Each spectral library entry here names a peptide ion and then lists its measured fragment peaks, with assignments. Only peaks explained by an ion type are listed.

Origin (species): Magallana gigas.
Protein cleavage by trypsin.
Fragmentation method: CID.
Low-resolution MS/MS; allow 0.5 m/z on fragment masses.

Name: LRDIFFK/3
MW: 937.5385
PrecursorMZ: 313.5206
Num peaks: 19
120.0 16 immonium F
147.3 3 y1
193.2 6 b3++
221.2 41 y3++
249.6 18 b4++
253.2 8 b2-NH3
270.3 9 b2
294.3 56 y2
323.3 8 b5++
357.3 3 a3
385.3 44 b3
386.5 4 b3 isotope
413.5 10 y6++
441.3 100 y3
442.4 10 y3 isotope
498.4 43 b4
499.4 5 b4 isotope
554.4 2 y4
645.4 2 b5
P(correct): 0.99

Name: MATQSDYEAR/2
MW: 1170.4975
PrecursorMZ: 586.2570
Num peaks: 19
246.2 4 y2
304.2 3 b3
375.3 3 y3
414.2 4 b4-H2O
432.3 3 b4
476.4 33 y8-H2O++
485.4 20 y8++
519.2 2 b5
538.4 4 y4
577.3 100 p-H2O++
653.4 9 y5
654.4 1 y5 isotope
740.4 20 y6
741.5 4 y6 isotope
868.4 7 y7
869.5 2 y7 isotope
969.5 9 y8
970.4 2 y8 isotope
1040.6 2 y9
P(correct): 0.99

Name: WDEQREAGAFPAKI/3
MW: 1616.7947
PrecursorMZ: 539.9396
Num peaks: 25
214.7 11 y4++
288.2 16 y5++
302.1 13 b2
422.8 9 b6++
428.3 97 y4
429.4 14 y4 isotope
430.9 7 b3
458.3 31 b7++
486.6 8 b8++
521.4 17 y10-H2O++
522.5 52 b9++
530.5 18 y10++
575.4 50 y5
576.6 11 y5 isotope
594.6 31 y11++
596.0 57 b10++
646.5 12 y6
659.1 100 y12++
679.9 13 b12++
703.4 61 y7
704.5 14 y7 isotope
716.6 73 y13++
743.8 20 b13++
774.5 10 y8
1043.4 14 b9
P(correct): 0.99